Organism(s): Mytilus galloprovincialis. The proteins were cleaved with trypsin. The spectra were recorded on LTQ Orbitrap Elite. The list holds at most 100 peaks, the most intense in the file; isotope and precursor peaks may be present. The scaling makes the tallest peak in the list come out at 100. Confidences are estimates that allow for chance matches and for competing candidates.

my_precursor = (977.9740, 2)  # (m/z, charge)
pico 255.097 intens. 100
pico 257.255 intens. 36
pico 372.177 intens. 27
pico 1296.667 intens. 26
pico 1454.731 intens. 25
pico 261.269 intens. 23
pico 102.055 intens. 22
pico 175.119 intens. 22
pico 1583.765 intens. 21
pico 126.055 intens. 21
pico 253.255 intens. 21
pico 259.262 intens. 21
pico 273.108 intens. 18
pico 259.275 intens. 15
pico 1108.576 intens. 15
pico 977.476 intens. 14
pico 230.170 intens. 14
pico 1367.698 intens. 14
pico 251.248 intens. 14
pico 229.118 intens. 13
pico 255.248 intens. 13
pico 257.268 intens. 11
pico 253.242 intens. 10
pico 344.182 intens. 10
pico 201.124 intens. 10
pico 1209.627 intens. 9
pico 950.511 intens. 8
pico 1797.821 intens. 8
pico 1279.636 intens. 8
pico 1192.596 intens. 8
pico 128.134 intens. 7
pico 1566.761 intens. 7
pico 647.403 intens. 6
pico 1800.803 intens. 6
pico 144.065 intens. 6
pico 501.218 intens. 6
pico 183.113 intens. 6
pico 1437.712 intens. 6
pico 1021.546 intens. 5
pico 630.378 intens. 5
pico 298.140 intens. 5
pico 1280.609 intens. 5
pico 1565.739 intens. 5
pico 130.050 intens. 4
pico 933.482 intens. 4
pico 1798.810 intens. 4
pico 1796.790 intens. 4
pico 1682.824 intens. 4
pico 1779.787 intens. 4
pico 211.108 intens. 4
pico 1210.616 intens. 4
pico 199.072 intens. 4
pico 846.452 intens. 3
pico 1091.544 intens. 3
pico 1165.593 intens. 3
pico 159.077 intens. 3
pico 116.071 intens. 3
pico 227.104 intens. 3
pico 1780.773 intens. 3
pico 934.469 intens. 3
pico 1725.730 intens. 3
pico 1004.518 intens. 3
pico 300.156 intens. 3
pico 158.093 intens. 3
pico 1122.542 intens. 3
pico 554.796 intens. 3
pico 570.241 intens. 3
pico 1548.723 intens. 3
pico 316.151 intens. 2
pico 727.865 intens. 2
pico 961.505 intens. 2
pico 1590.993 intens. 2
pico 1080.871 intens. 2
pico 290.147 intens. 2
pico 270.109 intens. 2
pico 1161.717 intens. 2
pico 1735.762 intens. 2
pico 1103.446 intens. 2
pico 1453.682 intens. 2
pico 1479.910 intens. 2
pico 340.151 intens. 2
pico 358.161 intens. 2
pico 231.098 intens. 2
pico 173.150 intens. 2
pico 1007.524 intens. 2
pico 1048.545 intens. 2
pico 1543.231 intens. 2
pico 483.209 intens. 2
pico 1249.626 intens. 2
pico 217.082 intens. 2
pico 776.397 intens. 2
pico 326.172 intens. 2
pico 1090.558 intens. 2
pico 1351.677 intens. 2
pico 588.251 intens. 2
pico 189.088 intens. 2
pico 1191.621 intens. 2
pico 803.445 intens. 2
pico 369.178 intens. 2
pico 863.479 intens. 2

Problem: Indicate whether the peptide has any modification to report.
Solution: Yes, it carries acetylation on the N-terminus and a TMT 6/10/11-plex tag on K14.

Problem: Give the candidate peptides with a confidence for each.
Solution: [+42.0106]-TEVESASTSASSEK[+229.1629]DR (confidence 99%)

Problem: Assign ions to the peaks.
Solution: 102.06 (Imm-E), 116.07 (a1), 128.13 (reporter), 144.07 (b1), 158.09 (y1-NH3), 159.08 (internal SA), 175.12 (y1), 189.09 (internal ST), 199.07 (internal ES-H2O), 201.12 (internal EV-CO), 211.11 (internal EV-H2O), 217.08 (internal ES), 229.12 (internal EV), 230.17 (cleaved tag), 255.10 (b2-H2O), 273.11 (b2), 290.15 (y2), 298.14 (internal VES-H2O), 316.15 (internal VES), 340.15 (internal EVE-H2O), 344.18 (a3), 358.16 (internal EVE), 372.18 (b3), 483.21 (b4-H2O), 501.22 (b4), 554.80 (y8++), 570.24 (b5-H2O), 588.25 (b5), 630.38 (y3-NH3), 647.40 (y3), 727.87 (y12++), 846.45 (y5-NH3), 863.48 (y5), 933.48 (y6-NH3), 950.51 (y6), 1004.52 (y7-NH3), 1021.55 (y7), 1090.56 (y8-H2O), 1091.54 (y8-NH3), 1108.58 (y8), 1191.62 (y9-H2O), 1192.60 (y9-NH3), 1209.63 (y9), 1279.64 (y10-NH3), 1296.67 (y10), 1367.70 (y11), 1437.71 (y12-NH3), 1454.73 (y12), 1583.77 (y13), 1682.82 (y14)

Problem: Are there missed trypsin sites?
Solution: The sequence shows 1: after K14.

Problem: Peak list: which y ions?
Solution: y1, y2, y3, y5, y6, y7, y8, y9, y10, y11, y12, y13 and y14.

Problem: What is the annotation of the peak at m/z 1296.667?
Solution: The ion y10 gives the peak at m/z 1296.667; it corresponds to the last 10 residues (STSASSEKDR), charge 1+.

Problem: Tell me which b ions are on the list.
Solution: b1, b2, b3, b4 and b5.